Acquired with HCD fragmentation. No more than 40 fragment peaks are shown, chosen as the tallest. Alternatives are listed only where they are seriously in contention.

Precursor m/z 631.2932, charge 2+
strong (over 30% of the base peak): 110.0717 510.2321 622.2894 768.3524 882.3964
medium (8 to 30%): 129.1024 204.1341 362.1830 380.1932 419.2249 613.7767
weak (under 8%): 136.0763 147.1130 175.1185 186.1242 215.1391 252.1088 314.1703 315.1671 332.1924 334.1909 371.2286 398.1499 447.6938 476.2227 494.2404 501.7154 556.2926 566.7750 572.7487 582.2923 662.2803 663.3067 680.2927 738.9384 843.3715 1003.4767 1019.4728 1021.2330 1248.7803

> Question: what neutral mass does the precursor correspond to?
Neutral mass = 2 × (m/z − 1.00728) = 1260.572 Da.

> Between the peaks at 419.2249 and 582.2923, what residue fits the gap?
They sit 163.0674 apart, and that matches tyrosine (Y) (residue mass 163.0633).

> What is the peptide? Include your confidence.
ELHNGEYSQGK
Match probability: 0.99

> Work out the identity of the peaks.
110.0717 immonium H | 129.1024 y1-H2O | 136.0763 immonium Y | 147.1130 y1 | 186.1242 y2-H2O | 204.1341 y2 | 215.1391 a2 | 252.1088 int. HN | 315.1671 y3-NH3 | 332.1924 y3 | 362.1830 b3-H2O | 380.1932 b3 | 419.2249 y4 | 476.2227 b4-H2O | 494.2404 b4 | 501.7154 y9-NH3^2+ | 510.2321 y9^2+ | 566.7750 y10^2+ | 582.2923 y5 | 622.2894 p-H2O^2+ | 662.2803 b6-H2O | 680.2927 b6 | 768.3524 y7 | 843.3715 b7 | 882.3964 y8